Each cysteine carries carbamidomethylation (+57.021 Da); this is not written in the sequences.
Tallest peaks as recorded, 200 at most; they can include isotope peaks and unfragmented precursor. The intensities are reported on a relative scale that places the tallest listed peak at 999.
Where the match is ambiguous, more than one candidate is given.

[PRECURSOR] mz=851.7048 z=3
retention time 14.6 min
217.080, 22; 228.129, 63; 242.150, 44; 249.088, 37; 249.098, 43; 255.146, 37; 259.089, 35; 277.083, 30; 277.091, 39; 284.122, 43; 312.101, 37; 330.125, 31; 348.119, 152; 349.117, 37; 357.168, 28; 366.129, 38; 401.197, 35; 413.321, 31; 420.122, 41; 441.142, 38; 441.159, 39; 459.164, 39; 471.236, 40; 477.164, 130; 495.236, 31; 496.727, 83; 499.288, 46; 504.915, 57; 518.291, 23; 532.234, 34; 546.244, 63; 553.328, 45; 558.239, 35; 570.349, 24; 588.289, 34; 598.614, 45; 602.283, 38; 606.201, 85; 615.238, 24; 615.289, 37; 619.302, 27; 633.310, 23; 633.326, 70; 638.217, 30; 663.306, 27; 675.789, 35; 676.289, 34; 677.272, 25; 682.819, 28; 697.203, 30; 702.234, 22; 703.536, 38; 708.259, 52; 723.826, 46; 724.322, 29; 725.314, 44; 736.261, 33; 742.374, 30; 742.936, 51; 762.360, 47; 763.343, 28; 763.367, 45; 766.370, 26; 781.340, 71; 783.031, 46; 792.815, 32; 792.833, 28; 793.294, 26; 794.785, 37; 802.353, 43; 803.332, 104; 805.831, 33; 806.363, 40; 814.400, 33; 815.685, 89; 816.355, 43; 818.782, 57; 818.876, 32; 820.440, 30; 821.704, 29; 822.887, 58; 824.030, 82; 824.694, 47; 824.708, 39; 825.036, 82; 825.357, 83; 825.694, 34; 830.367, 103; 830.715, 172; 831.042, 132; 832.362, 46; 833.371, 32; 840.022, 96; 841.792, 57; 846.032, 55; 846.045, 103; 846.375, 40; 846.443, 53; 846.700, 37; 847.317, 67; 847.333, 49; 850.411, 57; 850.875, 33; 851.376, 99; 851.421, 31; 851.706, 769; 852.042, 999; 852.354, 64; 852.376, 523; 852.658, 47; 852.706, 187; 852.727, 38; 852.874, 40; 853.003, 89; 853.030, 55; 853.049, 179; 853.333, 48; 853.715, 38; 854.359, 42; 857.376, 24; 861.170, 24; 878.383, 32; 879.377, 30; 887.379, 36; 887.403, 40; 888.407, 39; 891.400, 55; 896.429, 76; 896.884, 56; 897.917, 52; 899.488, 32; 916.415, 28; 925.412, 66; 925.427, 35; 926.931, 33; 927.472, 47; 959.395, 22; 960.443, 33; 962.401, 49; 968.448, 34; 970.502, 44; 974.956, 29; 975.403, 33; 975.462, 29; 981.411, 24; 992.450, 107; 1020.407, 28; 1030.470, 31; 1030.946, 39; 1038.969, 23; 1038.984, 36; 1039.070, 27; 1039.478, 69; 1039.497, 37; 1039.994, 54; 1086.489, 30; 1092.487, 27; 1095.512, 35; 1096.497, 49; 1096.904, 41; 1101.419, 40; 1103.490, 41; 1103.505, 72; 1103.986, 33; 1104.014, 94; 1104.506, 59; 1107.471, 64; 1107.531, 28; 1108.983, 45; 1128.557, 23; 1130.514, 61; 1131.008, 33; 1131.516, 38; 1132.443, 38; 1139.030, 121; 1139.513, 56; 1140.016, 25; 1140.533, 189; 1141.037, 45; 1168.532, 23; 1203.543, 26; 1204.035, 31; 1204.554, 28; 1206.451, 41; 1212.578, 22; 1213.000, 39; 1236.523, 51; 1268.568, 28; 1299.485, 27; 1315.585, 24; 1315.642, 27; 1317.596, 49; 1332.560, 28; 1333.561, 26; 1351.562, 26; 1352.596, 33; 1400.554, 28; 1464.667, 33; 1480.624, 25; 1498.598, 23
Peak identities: 249.088 -> a2; 277.083 -> b2; 284.122 -> b3-CH4SO; 348.119 -> b3; 459.164 -> b4-H2O; 477.164 -> b4; 496.727 -> y9++; 499.288 -> internal KEQI; 518.291 -> y5; 602.283 -> b10++; 606.201 -> b5; 633.326 -> y6; 675.789 -> y12++; 676.289 -> y12++ isotope; 723.826 -> b12++; 724.322 -> b12++ isotope; 762.360 -> y7; 763.367 -> y7 isotope; 781.340 -> b13++; 816.355 -> b7-NH3; 846.032 -> precursor-NH3+++; 851.706 -> precursor+++; 852.042 -> precursor+++ isotope; 852.376 -> precursor+++ 2nd isotope; 852.706 -> precursor+++ 3rd isotope; 887.379 -> b15-H2O++; 891.400 -> y8; 916.415 -> y16-NH3++; 962.401 -> b8; 992.450 -> y9; 1030.470 -> y18-NH3++; 1038.984 -> y18++; 1039.478 -> y18++ isotope; 1103.505 -> y19++; 1104.014 -> y19++ isotope; 1107.471 -> y10; 1130.514 -> y20-NH3++; 1131.008 -> y20-NH3++ isotope; 1131.516 -> y20-NH3++ 2nd isotope; 1139.030 -> y20++; 1203.543 -> b10; 1204.554 -> b10 isotope; 1236.523 -> y11; 1317.596 -> b11; 1332.560 -> y12-H2O; 1333.561 -> y12-H2O isotope
Assignment: M[Oxidation]EAEEVKEQINEDTEEDGGEKK (prob. 99%)
Error: -5.7 ppm | Intensity explained: 41% | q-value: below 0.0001 | Protein match: High mobility group nucleosome-binding domain-containing protein 5 (Hmgn5, Q9JL35) | Order not fixed by the main ion series: M1-E2, V6-E8, Q9-I10, G18-K22

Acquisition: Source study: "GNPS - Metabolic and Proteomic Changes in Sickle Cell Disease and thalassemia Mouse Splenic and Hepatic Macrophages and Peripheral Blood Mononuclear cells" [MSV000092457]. Derived from Mus musculus. Conditions of this sample: material: spleen macrophages; health: beta-thalassemia; genotype: Hbbth3/+ (heterozygous beta1/beta2 globin deletion). enzyme=trypsin. The data come from timsTOF Pro 2.